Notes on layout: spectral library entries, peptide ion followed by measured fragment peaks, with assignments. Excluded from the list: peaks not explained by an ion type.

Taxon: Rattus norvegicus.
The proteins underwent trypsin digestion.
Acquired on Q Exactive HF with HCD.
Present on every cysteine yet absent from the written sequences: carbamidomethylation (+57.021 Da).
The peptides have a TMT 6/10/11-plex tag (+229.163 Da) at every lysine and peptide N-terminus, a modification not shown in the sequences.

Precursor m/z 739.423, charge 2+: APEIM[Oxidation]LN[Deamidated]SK
230.171 / 34.2 [intact tag]
273.212 / 7.6 [a1+]
301.208 / 23.6 [b1+]
376.276 / 27.8 [y1+]
463.309 / 25.2 [y2+]
527.305 / 3.9 [b3+]
557.322 / 3.1 [y8-CH4SO++]
578.335 / 5.8 [y3+]
589.326 / 3.8 [y8++]
691.430 / 3.3 [y4+]
707.423 / 100.0 [parent-CH4SO++]
730.415 / 5.4 [parent-H2O++]
951.543 / 7.0 [y6+]
1015.529 / 4.7 [b7+]
1113.638 / 8.8 [y8-CH4SO+]
1177.632 / 4.2 [y8+]
Estimated confidence: almost certain, 99%

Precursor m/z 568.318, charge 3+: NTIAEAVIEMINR
102.055 / 32.4 [E immonium]
175.120 / 52.7 [y1+]
201.086 / 29.3 [internal AE]
215.139 / 20.0 [internal TI]
230.171 / 32.2 [intact tag]
272.134 / 17.7 [y2-NH3+]
289.163 / 18.5 [y2+]
402.246 / 22.8 [y3+]
445.261 / 29.9 [b2+]
533.286 / 60.2 [y4+]
558.343 / 40.6 [b3+]
629.385 / 48.8 [b4+]
662.327 / 97.6 [y5+]
758.425 / 100.0 [b5+]
775.415 / 86.1 [y6+]
829.465 / 88.2 [b6+]
874.477 / 23.6 [y7+]
928.529 / 36.5 [b7+]
945.523 / 13.2 [y8+]
Estimated confidence: almost certain, 99%